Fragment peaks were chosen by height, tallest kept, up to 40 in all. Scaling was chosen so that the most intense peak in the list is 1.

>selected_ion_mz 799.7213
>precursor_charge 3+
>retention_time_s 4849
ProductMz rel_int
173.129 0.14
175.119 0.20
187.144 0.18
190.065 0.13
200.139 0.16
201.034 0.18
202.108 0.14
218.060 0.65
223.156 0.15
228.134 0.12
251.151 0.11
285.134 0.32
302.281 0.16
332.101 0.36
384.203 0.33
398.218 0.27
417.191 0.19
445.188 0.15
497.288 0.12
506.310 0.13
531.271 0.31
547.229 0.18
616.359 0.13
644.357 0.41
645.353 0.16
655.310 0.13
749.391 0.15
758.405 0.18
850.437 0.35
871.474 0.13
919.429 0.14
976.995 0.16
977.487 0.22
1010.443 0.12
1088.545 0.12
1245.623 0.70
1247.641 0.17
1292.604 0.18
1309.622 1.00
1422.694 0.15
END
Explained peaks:
m/z 175.119: y1 +R
m/z 506.310: y4 +ALF
m/z 749.391: y6 +NE
m/z 850.437: y7 +T
m/z 1309.622: y11
m/z 655.310: y11++
m/z 1422.694: y12 +I
m/z 976.995: y16++
m/z 218.060: b2 +GC(cam)
m/z 332.101: b3 +N
m/z 445.188: b4 +L
m/z 1088.545: b9
m/z 1245.623: y11-CH4SO
m/z 1292.604: y11-NH3
m/z 190.065: a2
m/z 417.191: a4
m/z 200.139: int NL-CO
m/z 223.156: int HI-CO
m/z 228.134: int NL
m/z 251.151: int HI
m/z 285.134: int FH
m/z 384.203: int VFH
m/z 398.218: int FHI
m/z 497.288: int VFHI
m/z 531.271: int FVFH
Candidate sequences:
1. GC(cam)NLFVFHIPNTM(ox)TNEALFR, probability 0.90
Chemical formula: C107H161N29O30S2; Intensity explained: 72%; Bonds covered: 9 of 19; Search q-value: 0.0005; Species: Ectocarpus siliculosus

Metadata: This one is from Ectocarpus siliculosus. The sample: strain: Ec32; material: histones from isolated nuclei; extract: acid-extracted histones, SDS-PAGE gel band, protease digest. The protease used was trypsin. Mass spectrometer: Q Exactive HF-X. Fragmentation method: HCD.